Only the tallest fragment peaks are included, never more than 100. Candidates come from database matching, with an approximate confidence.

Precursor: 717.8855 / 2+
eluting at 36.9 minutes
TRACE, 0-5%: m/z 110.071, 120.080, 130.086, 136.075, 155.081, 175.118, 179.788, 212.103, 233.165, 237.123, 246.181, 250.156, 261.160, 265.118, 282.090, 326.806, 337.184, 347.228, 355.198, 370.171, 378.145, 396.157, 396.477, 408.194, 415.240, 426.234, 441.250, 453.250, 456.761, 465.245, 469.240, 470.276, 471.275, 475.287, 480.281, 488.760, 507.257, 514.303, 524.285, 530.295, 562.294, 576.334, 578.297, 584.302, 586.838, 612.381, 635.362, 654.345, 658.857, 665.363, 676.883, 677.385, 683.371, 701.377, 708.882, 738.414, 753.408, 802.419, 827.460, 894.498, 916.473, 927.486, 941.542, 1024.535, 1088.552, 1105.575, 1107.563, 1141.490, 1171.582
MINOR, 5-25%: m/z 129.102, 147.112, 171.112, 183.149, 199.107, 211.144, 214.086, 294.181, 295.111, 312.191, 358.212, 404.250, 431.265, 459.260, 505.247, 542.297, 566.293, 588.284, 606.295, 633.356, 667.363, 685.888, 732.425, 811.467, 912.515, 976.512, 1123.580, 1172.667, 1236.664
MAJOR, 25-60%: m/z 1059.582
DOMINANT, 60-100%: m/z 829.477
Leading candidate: TPIFM(ox)PVGTAGTVK
Match confidence: very high
Modified residues: oxidation on M5; Calculated mass: 1433.7588 Da; Mass error: -1.7 ppm; Share of listed intensity explained: 84%; Backbone bonds with an ion: 13 of 13; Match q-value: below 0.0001; Protein: Queuine tRNA-ribosyltransferase (tgt, A0AAJ3RQA0); Protein positions: 28-41; Species: Prevotella intermedia; Measured neutral mass: 1433.756 Da
Interpreted peaks:
imm(F): 120.080
y1-H2O: 129.102
y1-NH3: 130.086
y1: 147.112
a2: 171.112
internal PI-CO: 183.149
b2: 199.107
internal PI: 211.144
internal IF-CO: 233.165
y2: 246.181
internal IF: 261.160
b3-H2O: 294.181
internal FM(ox): 295.111
b3: 312.191
y3: 347.228
internal PVGT: 355.198
internal PIF: 358.212
y4: 404.250
internal IFM(ox): 408.194
y9^2: 415.240
internal PVGTA: 426.234
a4: 431.265
b4-H2O: 441.250
y10-CH4SO^2: 456.761
b4: 459.260
y5: 475.287
y10^2: 488.760
internal PIFM(ox): 505.247
y11-CH4SO^2: 530.295
b5-CH4SO: 542.297
y11^2: 562.294
y6: 576.334
a5: 578.297
b5-H2O: 588.284
b5: 606.295
y7: 633.356
y13-CH4SO^2: 635.362
y13^2: 667.363
precursor-CH4SO^2: 685.888
precursor-H2O^2: 708.882
y8: 732.425
b7-CH4SO: 738.414
b7: 802.419
y9-H2O: 811.467
y9: 829.477
y10-CH4SO: 912.515
y10: 976.512
y11-CH4SO: 1059.582
b11: 1088.552
y11-H2O: 1105.575
y11: 1123.580
b12-H2O: 1171.582
y12-CH4SO: 1172.667
y12: 1236.664

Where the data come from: Taxon: Prevotella intermedia ATCC 25611 = DSM 20706. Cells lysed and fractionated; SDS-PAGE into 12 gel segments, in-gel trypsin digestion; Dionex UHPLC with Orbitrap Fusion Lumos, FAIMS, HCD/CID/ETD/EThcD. Conditions of this sample: strain: ATCC 25611. Proteolytic enzyme: trypsin. Acquisition instrument: Orbitrap Fusion Lumos.